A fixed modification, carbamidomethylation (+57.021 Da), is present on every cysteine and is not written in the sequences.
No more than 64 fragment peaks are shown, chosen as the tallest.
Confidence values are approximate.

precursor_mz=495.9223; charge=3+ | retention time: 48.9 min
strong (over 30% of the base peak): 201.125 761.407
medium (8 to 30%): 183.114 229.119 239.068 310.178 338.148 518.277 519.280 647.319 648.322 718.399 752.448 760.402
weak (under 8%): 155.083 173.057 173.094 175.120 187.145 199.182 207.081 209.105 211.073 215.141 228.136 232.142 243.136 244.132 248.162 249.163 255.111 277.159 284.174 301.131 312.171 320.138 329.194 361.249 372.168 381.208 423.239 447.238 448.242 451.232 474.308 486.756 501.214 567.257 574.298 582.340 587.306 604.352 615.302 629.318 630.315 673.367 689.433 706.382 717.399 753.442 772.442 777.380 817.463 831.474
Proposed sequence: LDYGQHVVSGTPGR
Reliability: near certain
Molecular formula: C64H100N20O21
Error: +5.3 ppm
Share of listed intensity explained: 40%
Precursor neutral mass: 1484.745 Da
Order not fixed by the main ion series: L1-D2, Y3-G4, Q5-H6, G10-T11
Annotation:
ion	m/z
y1	175.120
y2	232.142
y3	329.194
y5++	244.132
y6	574.298
y7	673.367
y8	772.442
y10++	519.280
y12++	629.318
b2	229.119
y3-NH3	312.171
b13-H2O++	647.319
a2	201.125
int(HVVS)	423.239

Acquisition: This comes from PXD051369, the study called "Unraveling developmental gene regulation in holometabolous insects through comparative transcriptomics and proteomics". The sample was taken from Bombyx mori. Sample conditions: material: whole animal; time: egg, freshly laid (white); stage: egg. The enzyme used for digestion was trypsin. Spectra were acquired by HCD fragmentation; the instrument was Orbitrap Exploris 480.